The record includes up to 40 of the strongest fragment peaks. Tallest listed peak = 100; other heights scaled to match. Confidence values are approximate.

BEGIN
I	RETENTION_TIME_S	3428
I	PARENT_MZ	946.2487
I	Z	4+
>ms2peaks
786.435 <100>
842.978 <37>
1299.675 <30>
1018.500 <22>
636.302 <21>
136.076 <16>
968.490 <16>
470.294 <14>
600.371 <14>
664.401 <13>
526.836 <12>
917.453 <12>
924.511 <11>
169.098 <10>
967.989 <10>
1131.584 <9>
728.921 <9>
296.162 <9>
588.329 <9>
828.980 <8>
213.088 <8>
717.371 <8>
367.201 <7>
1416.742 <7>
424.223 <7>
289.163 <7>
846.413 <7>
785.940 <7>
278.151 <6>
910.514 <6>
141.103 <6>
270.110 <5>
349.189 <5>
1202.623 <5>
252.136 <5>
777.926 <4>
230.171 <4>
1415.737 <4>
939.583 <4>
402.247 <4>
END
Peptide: (+304.21)-K(+304.21)SDLFQEDLYPPTAGPDPALTAEEWLGGR
Conf.: near certain
Mods: a TMTpro tag on the N-terminus and a TMTpro tag on K1
Chemical formula: C159[13C]14H263N37[15N]4O53
Calculated mass: 3780.9496 Da
Error: +4.3 ppm
Cleavages seen: 18 of 28
Measured neutral mass: 3780.966 Da
Order not fixed by the main ion series: K1-D3, P11-D17, G27-R29
Peak labels:
y(3)	289.163
y(4)	402.247
y(5)	588.329
y(6)	717.371
y(7)	846.413
y(8)	917.453
y(9)	1018.500
y(10)	1131.584
y(11)	1202.623
y(12)	1299.675
y(19)++	967.989
b(3)	939.583
b(3)++	470.294
b(4)++	526.836
b(5)++	600.371
b(6)++	664.401
b(7)++	728.921
b(8)++	786.435
b(9)++	842.978
b(10)++	924.511
b(8)-NH3++	777.926
int PA-CO	141.103
int PA	169.098
int PD	213.088
int GPD	270.110
int PPT-H2O	278.151
int PPT	296.162
int PPTA	367.201
int PPTAG	424.223
immonium Y	136.076
y(19)++ isotope	968.490

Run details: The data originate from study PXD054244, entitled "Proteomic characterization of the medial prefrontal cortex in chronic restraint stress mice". Organism of origin: Mus musculus. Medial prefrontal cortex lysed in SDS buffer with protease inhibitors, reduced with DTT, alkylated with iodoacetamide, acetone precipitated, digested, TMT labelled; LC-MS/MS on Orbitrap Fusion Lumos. Sample details: material: medial prefrontal cortex. The proteins underwent trypsin digestion. Instrument = Orbitrap Fusion Lumos.